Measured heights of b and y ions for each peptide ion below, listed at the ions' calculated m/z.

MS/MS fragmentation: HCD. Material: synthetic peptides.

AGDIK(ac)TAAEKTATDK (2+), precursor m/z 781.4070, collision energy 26
147.113 <13> (y(1))
244.093 <41> (b(3))
262.140 <12> (y(2))
357.177 <12> (b(4))
527.282 <15> (b(5))
535.272 <10> (y(5))
603.322 <34> (y(11)^2+)
659.864 <57> (y(12)^2+)
717.378 <13> (y(13)^2+)
863.447 <35> (y(8))
934.484 <50> (y(9))
1035.532 <100> (y(10))
1205.637 <66> (y(11))

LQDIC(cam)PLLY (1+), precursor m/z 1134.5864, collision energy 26
242.150 <7> (b(2))
295.165 <9> (y(2))
357.177 <22> (b(3))
408.249 <1> (y(3))
470.261 <20> (b(4))
505.302 <100> (y(4))
630.292 <45> (b(5))
665.333 <64> (y(5))
727.344 <13> (b(6))
778.417 <2> (y(6))
840.428 <56> (b(7))
893.444 <2> (y(7))
953.512 <69> (b(8))

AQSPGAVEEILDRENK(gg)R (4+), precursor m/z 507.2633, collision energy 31
175.119 <3> (y(1))
200.103 <10> (b(2))
287.135 <6> (b(3))
384.188 <1> (b(4))
386.551 <1> (y(8)^3+)
408.725 <12> (y(5)^2+)
417.257 <2> (y(2))
441.209 <5> (b(5))
466.239 <23> (y(6)^2+)
512.246 <28> (b(6))
522.781 <58> (y(7)^2+)
531.300 <2> (y(3))
579.323 <52> (y(8)^2+)
580.639 <16> (y(14)^3+)
609.650 <6> (y(15)^3+)
611.315 <9> (b(7))
643.844 <83> (y(9)^2+)
660.342 <3> (y(4))
708.365 <100> (y(10)^2+)
740.357 <4> (b(8))
757.900 <12> (y(11)^2+)
793.418 <6> (y(12)^2+)
821.929 <17> (y(13)^2+)
869.400 <4> (b(9))
870.455 <3> (y(14)^2+)

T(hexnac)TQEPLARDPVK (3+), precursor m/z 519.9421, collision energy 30
147.113 <32> (y(1))
246.181 <5> (y(2))
343.234 <92> (y(3))
448.272 <16> (y(8)^2+)
458.261 <4> (y(4))
512.793 <7> (y(9)^2+)
576.822 <32> (y(10)^2+)
614.362 <7> (y(5))
627.346 <18> (y(11)^2+)
685.399 <8> (y(6))
798.483 <4> (y(7))
895.536 <100> (y(8))
1024.579 <26> (y(9))
1152.637 <11> (y(10))

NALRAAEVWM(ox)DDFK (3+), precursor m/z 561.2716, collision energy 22
147.113 <19> (y(1))
186.087 <25> (b(2))
294.181 <19> (y(2))
299.171 <6> (b(3))
363.698 <25> (b(7)^2+)
413.233 <19> (b(8)^2+)
429.179 <56> (y(6)^2+)
455.272 <19> (b(4))
478.713 <25> (y(7)^2+)
506.272 <12> (b(9)^2+)
524.235 <19> (y(4))
579.790 <6> (b(10)^2+)
597.347 <12> (b(6))
671.271 <56> (y(5))
692.322 <19> (y(11)^2+)
694.817 <6> (b(12)^2+)
726.389 <81> (b(7))
748.864 <100> (y(12)^2+)
784.382 <31> (y(13)^2+)
825.458 <50> (b(8))
857.350 <88> (y(6))
956.418 <19> (y(7))

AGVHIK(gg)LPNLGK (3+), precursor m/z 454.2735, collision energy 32
129.066 <5> (b(2))
147.113 <15> (y(1))
204.134 <23> (y(2))
228.134 <3> (b(3))
264.661 <17> (y(5)^2+)
317.218 <21> (y(3))
360.711 <8> (b(6)^2+)
365.193 <22> (b(4))
417.253 <3> (b(7)^2+)
431.261 <14> (y(4))
465.780 <2> (b(8)^2+)
478.277 <23> (b(5))
498.814 <2> (y(8)^2+)
528.314 <100> (y(5))
567.343 <21> (y(9)^2+)
616.877 <13> (y(10)^2+)
641.398 <18> (y(6))
645.388 <16> (y(11)^2+)
720.415 <16> (b(6))
833.499 <7> (b(7))
883.536 <10> (y(7))
996.620 <9> (y(8))

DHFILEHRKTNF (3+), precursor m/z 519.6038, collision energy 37
166.086 <19> (y(1))
253.093 <100> (b(2))
280.129 <3> (y(2))
400.162 <36> (b(3))
401.720 <13> (y(6)^2+)
466.241 <8> (y(7)^2+)
509.272 <3> (y(4))
513.246 <9> (b(4))
522.783 <12> (y(8)^2+)
579.325 <18> (y(9)^2+)
588.817 <1> (b(9)^2+)
626.330 <3> (b(5))
639.341 <4> (b(10)^2+)
652.859 <17> (y(10)^2+)
665.373 <7> (y(5))
696.363 <2> (b(11)^2+)
755.372 <2> (b(6))
802.432 <12> (y(6))
931.474 <9> (y(7))
1044.558 <11> (y(8))
1157.643 <2> (y(9))

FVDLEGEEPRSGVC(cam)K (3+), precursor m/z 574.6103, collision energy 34
147.113 <27> (y(1))
247.144 <38> (b(2))
307.143 <40> (y(2))
362.171 <38> (b(3))
402.213 <22> (y(7)^2+)
406.212 <2> (y(3))
463.233 <2> (y(4))
466.735 <9> (y(8)^2+)
475.255 <2> (b(4))
531.256 <7> (y(9)^2+)
550.265 <4> (y(5))
559.767 <67> (y(10)^2+)
604.298 <2> (b(5))
624.288 <63> (y(11)^2+)
680.830 <38> (y(12)^2+)
706.366 <4> (y(6))
738.343 <100> (y(13)^2+)
787.878 <15> (y(14)^2+)
803.419 <74> (y(7))
932.462 <24> (y(8))
1061.504 <9> (y(9))
1118.526 <56> (y(10))
1247.568 <27> (y(11))

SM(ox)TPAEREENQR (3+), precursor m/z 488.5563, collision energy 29
175.119 <1> (y(1))
235.075 <18> (b(2))
336.122 <6> (b(3))
416.207 <3> (y(6)^2+)
417.220 <2> (y(3))
480.728 <2> (y(7)^2+)
516.247 <8> (y(8)^2+)
564.773 <100> (y(9)^2+)
615.297 <80> (y(10)^2+)
675.306 <1> (y(5))
688.815 <2> (y(11)^2+)

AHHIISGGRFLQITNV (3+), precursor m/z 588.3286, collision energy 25
118.086 <9> (y(1))
209.103 <14> (b(2))
232.129 <29> (y(2))
286.669 <3> (b(5)^2+)
330.185 <2> (b(6)^2+)
333.177 <10> (y(3))
346.162 <11> (b(3))
446.261 <2> (y(4))
459.246 <13> (b(4))
465.257 <2> (b(9)^2+)
538.791 <4> (b(10)^2+)
572.330 <7> (b(5))
595.333 <12> (b(11)^2+)
596.328 <1> (y(11)^2+)
659.362 <100> (b(6))
715.904 <48> (b(13)^2+)
766.428 <28> (b(14)^2+)
823.450 <20> (b(15)^2+)
1076.575 <1> (b(10))
1189.659 <2> (b(11))

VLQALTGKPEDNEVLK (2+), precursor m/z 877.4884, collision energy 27
147.113 <15> (y(1))
213.160 <12> (b(2))
260.197 <28> (y(2))
341.218 <37> (b(3))
359.265 <10> (y(3))
412.255 <46> (b(4))
488.308 <2> (y(4))
525.340 <24> (b(5))
602.351 <22> (y(5))
615.322 <4> (y(11)^2+)
626.387 <16> (b(6))
633.838 <1> (b(12)^2+)
671.864 <10> (y(12)^2+)
683.409 <6> (b(7))
698.359 <19> (b(13)^2+)
707.383 <19> (y(13)^2+)
717.378 <6> (y(6))
747.894 <7> (b(14)^2+)
771.412 <38> (y(14)^2+)
804.436 <2> (b(15)^2+)
811.504 <12> (b(8))
827.954 <19> (y(15)^2+)
846.420 <1> (y(7))
943.473 <100> (y(8))
1037.599 <3> (b(10))
1071.568 <12> (y(9))
1128.589 <44> (y(10))
1152.626 <11> (b(11))
1229.637 <61> (y(11))
1266.669 <1> (b(12))
1342.721 <19> (y(12))
1395.711 <13> (b(13))
1413.758 <18> (y(13))
1494.780 <15> (b(14))
1541.817 <4> (y(14))
1607.864 <6> (b(15))